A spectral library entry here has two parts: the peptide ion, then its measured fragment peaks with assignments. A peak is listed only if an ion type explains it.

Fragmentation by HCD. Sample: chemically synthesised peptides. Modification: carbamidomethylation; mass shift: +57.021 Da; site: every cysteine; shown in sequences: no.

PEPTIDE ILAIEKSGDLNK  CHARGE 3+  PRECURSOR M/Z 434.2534
(129.102 11) "y1-H2O"
(130.086 2) "y1-NH3"
(147.113 5) "y1"
(157.134 13) "int. LA-CO"
(185.129 10) "int. LA"
(199.181 53) "a2"
(227.176 22) "b2"
(240.134 4) "int. EK-H2O"
(243.134 2) "int. IE"
(244.129 1) "y2-NH3"
(258.145 2) "int. EK"
(261.156 4) "y2"
(298.213 4) "b3"
(314.171 2) "int. AIE"
(374.240 6) "y3"
(381.211 2) "y7++"
(436.727 6) "y8-H2O++"
(445.733 8) "y8++"
(502.275 15) "y9++"
(528.789 2) "y10-H2O++"
(529.287 2) "y10-H2O++ iso1"
(537.794 100) "y10++"
(546.288 3) "y5"
(585.828 1) "y11-NH3++"
(594.336 35) "y11++"
(633.321 7) "y6"
(761.416 5) "y7"
(890.459 6) "y8"
Assignment confidence: 0.99

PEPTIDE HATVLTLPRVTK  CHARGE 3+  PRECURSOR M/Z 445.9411
(110.071 13) "imm(H)"
(129.102 6) "y1-H2O"
(147.113 9) "y1"
(173.128 7) "int. TV-CO"
(201.123 7) "int. TV"
(209.103 20) "b2"
(300.695 19) "y5++"
(303.173 8) "b6-H2O++"
(312.179 8) "b6++"
(409.219 18) "b4"
(439.938 25) "precursor-H2O+++"
(522.303 18) "b5"
(564.360 16) "y10++"
(582.372 8) "y5-H2O"
(595.355 18) "b11++"
(599.879 16) "y11++"
(600.382 100) "y5"
(605.339 33) "b6-H2O"
(623.351 26) "b6"
(713.466 12) "y6"
(814.514 16) "y7"
Assignment confidence: 0.99

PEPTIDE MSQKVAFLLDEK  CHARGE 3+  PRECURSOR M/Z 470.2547
(120.081 9) "imm(F)"
(129.102 9) "y1-H2O"
(147.113 5) "y1"
(191.085 9) "a2"
(216.098 8) "int. SQ"
(219.080 8) "b2"
(252.637 3) "y4++"
(258.145 15) "y2-H2O"
(276.155 26) "y2"
(309.177 11) "y5++"
(323.173 3) "b6++"
(382.711 12) "y6++"
(391.182 14) "y3"
(396.707 4) "b7++"
(443.261 6) "int. SQKV"
(464.251 5) "precursor-H2O+++"
(464.586 7) "precursor-H2O+++ iso1"
(504.266 41) "y4"
(531.813 9) "y9++"
(574.298 4) "b5"
(586.837 10) "y10-H2O++"
(587.332 16) "y10-NH3++"
(595.842 6) "y10++"
(617.350 28) "y5"
(639.358 100) "y11++"
(645.339 14) "b6"
(764.418 18) "y6"
(792.407 16) "b7"
(835.456 15) "y7"
(905.491 5) "b8"
(934.524 10) "y8"
(1062.619 4) "y9"
Assignment confidence: 0.99